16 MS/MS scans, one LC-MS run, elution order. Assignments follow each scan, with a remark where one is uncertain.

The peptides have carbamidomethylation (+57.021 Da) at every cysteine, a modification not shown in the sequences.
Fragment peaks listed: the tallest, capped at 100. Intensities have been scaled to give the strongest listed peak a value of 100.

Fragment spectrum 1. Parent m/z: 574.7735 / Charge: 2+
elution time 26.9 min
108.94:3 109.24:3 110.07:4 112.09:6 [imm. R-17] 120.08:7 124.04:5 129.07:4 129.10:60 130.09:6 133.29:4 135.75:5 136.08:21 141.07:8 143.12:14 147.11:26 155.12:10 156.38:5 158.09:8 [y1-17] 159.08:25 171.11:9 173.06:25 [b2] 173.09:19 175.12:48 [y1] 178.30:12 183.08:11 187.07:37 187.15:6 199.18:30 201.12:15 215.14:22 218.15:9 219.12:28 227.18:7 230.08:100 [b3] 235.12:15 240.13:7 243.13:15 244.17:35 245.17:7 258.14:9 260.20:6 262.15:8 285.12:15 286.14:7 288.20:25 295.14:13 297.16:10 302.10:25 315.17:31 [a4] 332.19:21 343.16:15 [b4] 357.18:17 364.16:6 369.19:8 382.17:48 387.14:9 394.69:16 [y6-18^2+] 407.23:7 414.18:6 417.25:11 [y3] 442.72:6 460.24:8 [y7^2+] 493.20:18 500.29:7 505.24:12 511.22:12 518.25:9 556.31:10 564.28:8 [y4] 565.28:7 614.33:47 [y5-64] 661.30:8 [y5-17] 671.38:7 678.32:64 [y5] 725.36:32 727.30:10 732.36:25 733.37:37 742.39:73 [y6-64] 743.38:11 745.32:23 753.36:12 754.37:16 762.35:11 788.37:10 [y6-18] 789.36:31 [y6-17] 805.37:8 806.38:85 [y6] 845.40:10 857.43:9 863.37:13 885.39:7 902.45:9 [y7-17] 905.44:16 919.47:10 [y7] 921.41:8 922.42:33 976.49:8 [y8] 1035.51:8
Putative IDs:
* DGGLQNM(ox)E(me)VR (0.70)

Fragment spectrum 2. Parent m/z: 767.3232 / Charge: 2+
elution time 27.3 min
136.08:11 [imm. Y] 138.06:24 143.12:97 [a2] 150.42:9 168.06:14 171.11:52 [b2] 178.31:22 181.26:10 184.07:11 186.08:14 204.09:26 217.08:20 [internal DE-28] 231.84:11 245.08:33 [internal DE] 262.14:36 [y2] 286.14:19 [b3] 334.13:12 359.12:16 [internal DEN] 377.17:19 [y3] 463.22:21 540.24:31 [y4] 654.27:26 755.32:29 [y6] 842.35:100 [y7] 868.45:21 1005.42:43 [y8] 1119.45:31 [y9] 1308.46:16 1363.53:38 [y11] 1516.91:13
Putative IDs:
* AVDENYSSQYN(deam)DK (0.99)
Share of listed intensity explained: 70%

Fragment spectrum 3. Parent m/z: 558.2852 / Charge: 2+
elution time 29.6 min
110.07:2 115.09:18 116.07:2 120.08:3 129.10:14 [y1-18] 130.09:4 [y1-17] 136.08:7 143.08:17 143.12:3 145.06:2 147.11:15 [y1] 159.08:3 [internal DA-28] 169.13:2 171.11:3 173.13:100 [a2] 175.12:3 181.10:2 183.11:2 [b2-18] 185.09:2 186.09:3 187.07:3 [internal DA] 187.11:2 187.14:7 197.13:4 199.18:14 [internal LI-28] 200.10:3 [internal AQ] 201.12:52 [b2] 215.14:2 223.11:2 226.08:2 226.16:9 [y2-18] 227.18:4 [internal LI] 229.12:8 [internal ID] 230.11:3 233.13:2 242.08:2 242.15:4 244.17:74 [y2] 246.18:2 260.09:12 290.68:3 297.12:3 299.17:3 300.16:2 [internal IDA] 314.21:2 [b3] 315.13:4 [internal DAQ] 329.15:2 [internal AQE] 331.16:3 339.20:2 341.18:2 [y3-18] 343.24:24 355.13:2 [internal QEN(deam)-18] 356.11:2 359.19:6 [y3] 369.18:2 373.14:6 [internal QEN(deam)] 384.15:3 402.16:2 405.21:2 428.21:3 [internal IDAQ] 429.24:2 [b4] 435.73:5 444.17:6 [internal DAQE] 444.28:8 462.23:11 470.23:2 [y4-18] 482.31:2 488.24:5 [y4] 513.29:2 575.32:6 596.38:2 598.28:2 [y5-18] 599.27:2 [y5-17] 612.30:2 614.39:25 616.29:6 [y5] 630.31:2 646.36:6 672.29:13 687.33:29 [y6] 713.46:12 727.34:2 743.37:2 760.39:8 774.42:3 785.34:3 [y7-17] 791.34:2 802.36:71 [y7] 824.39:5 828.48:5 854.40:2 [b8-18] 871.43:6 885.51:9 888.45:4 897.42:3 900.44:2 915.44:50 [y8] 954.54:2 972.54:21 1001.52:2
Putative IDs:
* SLIDAQEN(deam)PK (0.99)
Share of listed intensity explained: 61%

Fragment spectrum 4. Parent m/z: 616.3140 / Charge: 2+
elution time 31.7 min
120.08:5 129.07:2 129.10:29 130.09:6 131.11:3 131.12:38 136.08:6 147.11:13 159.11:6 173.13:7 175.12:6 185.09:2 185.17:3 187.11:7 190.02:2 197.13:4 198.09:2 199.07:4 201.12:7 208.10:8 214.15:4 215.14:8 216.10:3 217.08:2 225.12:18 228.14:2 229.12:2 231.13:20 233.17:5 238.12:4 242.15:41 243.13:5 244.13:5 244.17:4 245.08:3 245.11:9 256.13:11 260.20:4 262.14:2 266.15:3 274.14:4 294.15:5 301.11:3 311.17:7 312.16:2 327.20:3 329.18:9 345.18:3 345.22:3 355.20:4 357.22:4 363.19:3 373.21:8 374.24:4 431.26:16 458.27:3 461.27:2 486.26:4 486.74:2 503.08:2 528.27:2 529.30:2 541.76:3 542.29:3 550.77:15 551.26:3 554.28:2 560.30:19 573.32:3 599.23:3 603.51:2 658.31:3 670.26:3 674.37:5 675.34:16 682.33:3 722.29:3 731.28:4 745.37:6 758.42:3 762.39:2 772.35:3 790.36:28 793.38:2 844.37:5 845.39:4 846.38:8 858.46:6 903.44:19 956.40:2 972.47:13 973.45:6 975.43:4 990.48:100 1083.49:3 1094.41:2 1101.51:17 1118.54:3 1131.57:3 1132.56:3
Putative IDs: no peptide assigned

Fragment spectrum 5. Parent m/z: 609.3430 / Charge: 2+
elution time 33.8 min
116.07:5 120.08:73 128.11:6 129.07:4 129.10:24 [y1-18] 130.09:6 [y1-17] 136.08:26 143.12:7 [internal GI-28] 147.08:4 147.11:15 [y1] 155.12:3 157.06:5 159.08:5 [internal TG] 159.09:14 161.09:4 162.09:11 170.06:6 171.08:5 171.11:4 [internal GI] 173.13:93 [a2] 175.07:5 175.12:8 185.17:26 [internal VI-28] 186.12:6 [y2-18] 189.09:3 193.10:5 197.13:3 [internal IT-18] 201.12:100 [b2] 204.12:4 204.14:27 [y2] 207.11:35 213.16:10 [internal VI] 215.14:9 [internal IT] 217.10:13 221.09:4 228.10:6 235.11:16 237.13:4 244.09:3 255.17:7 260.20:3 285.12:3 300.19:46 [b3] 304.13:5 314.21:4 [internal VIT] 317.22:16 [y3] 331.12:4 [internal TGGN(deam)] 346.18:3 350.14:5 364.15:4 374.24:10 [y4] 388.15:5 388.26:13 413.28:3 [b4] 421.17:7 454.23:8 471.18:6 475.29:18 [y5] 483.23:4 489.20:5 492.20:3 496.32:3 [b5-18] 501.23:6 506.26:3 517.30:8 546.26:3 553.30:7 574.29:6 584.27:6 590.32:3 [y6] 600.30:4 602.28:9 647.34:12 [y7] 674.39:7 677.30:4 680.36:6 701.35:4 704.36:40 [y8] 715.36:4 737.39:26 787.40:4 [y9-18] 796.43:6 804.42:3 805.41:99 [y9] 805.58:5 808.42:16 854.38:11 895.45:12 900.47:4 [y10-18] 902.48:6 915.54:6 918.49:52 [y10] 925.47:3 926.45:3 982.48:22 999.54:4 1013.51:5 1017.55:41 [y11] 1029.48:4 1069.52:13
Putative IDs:
* TVVITGGN(deam)TGIGK (0.99)
Share of listed intensity explained: 55%

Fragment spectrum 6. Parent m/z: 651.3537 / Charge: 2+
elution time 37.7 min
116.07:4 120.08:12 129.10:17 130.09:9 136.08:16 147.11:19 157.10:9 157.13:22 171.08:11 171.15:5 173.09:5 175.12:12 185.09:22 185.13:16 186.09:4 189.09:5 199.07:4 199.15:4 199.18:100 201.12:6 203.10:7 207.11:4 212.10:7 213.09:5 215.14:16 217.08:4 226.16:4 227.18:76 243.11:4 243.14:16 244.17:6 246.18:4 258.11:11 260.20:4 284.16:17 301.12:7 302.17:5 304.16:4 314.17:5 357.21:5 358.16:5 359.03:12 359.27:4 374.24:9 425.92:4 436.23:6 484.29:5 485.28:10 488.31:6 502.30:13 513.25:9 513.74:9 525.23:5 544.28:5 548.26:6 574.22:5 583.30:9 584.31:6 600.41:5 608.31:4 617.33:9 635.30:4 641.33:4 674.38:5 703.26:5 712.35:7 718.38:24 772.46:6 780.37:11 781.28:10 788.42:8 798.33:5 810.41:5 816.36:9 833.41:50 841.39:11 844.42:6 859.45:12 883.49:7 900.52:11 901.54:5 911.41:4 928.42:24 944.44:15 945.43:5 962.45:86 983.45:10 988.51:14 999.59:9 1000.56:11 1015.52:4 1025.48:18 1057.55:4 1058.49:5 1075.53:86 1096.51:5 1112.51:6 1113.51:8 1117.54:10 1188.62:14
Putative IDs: no reliable match

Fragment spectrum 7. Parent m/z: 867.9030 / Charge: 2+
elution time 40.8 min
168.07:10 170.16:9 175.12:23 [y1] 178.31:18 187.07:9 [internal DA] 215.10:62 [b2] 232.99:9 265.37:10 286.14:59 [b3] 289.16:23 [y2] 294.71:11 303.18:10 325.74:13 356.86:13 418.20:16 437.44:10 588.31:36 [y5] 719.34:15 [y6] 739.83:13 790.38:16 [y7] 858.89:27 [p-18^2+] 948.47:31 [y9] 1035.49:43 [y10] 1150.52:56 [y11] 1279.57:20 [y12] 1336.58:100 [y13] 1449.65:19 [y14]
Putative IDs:
* VDALGEDSGTAMGVE(me)NR (0.65)

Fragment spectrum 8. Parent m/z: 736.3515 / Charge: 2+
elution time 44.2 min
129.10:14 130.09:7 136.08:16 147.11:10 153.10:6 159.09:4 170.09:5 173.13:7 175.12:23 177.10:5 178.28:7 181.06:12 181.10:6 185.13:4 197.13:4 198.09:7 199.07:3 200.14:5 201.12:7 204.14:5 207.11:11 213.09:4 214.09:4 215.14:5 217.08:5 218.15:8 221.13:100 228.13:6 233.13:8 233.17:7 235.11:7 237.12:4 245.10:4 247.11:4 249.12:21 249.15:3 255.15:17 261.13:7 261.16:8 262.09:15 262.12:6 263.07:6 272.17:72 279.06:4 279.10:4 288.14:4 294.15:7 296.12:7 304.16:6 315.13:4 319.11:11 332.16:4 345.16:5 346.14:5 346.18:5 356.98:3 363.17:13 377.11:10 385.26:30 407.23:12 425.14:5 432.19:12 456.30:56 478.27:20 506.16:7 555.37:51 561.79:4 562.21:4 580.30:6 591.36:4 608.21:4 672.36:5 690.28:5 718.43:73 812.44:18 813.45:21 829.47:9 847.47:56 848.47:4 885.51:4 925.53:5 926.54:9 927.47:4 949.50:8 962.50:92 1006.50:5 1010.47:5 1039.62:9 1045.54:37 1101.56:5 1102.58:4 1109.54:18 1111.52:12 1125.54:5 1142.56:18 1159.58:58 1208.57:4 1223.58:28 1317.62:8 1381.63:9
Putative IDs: unknown

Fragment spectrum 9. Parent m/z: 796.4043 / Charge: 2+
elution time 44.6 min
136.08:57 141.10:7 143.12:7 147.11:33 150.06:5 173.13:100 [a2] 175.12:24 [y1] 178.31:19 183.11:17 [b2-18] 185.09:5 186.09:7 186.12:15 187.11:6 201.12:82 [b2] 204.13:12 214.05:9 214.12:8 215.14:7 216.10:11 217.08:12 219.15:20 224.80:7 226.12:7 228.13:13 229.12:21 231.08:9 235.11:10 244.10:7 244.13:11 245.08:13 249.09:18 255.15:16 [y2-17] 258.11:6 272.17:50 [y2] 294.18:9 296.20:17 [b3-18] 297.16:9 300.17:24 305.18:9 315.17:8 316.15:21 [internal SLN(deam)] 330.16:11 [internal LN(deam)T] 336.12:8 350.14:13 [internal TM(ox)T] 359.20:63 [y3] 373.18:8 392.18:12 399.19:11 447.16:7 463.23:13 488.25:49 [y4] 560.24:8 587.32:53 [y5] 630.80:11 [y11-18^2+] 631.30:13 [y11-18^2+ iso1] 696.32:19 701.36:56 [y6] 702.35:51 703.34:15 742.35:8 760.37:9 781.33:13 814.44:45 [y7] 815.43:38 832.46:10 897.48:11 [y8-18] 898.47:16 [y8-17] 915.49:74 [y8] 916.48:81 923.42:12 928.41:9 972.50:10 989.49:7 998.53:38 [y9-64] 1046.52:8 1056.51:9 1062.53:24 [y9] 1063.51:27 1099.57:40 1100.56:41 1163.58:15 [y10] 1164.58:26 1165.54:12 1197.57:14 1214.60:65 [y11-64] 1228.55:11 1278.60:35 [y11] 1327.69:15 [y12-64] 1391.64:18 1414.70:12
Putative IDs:
* ISLN(deam)TM(ox)TLNVESPR (0.95)
Share of listed intensity explained: 49%

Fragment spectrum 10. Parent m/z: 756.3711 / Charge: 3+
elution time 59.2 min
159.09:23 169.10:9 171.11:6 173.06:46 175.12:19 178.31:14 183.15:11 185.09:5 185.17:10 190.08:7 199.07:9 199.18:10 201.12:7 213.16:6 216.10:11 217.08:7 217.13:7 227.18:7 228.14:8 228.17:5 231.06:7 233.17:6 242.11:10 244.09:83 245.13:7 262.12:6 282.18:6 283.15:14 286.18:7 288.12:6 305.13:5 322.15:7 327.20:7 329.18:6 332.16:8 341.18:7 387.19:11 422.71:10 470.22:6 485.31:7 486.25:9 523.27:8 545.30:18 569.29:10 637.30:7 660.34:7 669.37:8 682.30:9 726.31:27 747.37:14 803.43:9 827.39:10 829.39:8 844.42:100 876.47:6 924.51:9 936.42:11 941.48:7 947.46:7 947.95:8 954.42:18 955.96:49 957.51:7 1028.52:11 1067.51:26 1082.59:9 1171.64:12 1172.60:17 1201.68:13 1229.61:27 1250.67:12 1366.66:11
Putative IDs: unidentified

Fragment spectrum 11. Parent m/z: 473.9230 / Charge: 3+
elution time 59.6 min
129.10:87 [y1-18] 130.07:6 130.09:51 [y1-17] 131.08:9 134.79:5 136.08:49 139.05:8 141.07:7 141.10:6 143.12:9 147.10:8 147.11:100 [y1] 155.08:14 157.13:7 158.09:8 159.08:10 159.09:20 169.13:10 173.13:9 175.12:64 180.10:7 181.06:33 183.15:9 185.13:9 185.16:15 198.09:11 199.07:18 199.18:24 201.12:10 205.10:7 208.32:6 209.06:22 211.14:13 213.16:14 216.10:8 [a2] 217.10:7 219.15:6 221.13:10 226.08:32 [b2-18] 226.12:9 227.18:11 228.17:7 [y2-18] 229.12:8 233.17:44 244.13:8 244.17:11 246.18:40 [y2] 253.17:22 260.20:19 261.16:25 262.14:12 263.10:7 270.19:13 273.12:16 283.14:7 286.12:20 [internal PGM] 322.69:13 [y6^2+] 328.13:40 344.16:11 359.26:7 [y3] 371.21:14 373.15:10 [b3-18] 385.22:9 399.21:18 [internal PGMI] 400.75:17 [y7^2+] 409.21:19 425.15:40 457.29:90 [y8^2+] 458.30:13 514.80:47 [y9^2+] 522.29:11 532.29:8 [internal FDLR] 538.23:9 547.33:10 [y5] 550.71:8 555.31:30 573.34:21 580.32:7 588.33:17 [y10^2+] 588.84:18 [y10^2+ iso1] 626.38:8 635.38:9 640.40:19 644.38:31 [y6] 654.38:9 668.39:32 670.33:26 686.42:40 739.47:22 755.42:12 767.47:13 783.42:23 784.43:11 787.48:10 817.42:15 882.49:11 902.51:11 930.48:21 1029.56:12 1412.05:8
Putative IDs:
* ENFDLRPGMIVK as its M+1 isotope (0.99)
Share of listed intensity explained: 34%

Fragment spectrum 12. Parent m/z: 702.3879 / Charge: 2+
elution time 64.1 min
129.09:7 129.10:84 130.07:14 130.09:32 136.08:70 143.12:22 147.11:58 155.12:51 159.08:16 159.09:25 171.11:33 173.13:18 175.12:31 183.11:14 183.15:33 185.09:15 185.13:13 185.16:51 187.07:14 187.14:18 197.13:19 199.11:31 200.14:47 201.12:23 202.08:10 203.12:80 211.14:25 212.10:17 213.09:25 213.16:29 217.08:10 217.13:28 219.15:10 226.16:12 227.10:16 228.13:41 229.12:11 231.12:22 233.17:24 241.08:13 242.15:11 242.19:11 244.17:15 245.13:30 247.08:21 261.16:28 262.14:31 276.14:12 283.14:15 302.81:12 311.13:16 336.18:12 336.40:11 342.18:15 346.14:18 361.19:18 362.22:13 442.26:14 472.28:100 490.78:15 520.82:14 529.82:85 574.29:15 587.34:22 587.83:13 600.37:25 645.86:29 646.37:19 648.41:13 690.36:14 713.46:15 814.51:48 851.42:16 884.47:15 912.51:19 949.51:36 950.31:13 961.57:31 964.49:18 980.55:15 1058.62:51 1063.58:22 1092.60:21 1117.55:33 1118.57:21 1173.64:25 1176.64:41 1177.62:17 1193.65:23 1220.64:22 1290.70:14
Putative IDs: unknown

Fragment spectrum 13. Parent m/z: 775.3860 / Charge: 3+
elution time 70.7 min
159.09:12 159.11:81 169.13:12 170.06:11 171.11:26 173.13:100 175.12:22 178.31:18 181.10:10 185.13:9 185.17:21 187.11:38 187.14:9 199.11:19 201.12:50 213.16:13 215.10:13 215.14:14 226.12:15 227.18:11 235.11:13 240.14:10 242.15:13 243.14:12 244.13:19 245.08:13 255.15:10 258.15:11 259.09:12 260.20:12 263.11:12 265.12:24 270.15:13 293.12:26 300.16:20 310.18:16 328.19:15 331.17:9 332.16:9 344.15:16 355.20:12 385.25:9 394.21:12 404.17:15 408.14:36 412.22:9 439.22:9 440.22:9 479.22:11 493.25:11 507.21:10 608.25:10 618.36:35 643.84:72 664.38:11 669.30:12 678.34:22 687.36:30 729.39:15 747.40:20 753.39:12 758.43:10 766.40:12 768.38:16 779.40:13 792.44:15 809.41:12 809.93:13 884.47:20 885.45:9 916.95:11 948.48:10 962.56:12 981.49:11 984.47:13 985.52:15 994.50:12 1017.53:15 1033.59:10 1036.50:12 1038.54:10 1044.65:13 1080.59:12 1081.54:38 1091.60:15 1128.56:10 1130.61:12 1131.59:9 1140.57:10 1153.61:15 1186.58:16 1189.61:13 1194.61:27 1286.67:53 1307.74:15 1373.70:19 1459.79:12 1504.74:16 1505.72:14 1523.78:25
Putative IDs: unassigned

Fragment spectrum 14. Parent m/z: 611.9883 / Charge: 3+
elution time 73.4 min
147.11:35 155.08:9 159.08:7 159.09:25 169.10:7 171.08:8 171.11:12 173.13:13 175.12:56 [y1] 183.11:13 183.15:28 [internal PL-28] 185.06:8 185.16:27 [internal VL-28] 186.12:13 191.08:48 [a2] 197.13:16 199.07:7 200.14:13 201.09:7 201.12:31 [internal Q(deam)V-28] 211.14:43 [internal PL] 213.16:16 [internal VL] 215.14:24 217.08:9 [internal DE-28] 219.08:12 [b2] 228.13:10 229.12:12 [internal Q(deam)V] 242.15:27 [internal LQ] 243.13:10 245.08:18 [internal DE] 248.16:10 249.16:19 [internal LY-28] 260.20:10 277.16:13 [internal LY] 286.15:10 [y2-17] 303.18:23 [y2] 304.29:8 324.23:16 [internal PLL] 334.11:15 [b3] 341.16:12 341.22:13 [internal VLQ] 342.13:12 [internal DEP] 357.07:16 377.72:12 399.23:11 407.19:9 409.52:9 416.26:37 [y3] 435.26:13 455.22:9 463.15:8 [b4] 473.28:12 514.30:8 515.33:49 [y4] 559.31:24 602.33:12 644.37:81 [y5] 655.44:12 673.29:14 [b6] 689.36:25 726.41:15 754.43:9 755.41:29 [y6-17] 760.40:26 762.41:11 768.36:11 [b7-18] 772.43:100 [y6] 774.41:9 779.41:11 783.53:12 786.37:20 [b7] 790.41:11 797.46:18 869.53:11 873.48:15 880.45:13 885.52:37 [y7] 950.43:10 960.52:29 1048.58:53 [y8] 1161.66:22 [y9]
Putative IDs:
* SMDEPLLYLQQ(deam)VLQR (0.99)
Share of listed intensity explained: 58%

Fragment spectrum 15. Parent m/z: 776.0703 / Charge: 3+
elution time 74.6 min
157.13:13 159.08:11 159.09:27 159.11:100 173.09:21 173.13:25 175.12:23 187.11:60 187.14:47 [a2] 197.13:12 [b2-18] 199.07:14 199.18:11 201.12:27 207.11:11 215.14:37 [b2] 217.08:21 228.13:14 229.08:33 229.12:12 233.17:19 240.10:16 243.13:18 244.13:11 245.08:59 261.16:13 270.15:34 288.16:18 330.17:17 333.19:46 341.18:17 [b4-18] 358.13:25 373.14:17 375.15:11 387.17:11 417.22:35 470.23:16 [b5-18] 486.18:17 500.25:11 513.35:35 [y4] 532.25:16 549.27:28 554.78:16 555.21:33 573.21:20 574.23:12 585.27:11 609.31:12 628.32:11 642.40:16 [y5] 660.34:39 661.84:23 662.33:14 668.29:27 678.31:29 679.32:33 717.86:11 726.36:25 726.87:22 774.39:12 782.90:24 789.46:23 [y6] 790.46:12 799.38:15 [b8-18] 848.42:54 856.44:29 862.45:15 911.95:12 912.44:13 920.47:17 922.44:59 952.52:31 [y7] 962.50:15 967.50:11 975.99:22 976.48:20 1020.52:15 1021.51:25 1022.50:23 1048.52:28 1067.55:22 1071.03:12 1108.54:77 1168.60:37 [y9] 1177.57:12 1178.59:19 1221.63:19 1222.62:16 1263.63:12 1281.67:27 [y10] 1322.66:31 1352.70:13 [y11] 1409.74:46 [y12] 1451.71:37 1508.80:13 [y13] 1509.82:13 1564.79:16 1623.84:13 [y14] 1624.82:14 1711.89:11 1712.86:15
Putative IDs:
* LTGSETLDVGALSEYFEPLRK as its M+1 isotope (0.99)
Share of listed intensity explained: 17%

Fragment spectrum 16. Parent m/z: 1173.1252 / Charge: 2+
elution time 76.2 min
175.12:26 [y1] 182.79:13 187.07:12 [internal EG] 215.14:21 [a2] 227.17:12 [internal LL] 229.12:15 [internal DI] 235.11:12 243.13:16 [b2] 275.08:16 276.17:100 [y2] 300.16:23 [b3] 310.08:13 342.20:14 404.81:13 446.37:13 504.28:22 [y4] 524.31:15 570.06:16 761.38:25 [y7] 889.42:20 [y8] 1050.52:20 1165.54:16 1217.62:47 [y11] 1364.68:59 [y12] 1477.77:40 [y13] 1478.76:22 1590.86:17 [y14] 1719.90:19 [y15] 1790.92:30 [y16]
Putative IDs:
* IEGVGVAELLFNTIQAADIDTR (0.99)
Share of listed intensity explained: 73%; Termini: one end was not made by the enzyme

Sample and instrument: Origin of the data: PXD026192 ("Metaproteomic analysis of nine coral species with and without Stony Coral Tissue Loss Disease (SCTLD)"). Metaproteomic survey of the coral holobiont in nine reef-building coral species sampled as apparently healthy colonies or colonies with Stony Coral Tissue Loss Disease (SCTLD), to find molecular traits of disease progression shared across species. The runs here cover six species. Sample conditions: organism: Colpophyllia natans; material: coral nubbin (tissue with skeleton). Proteins were subjected to digestion with trypsin. The measurements were made on Orbitrap Fusion Lumos.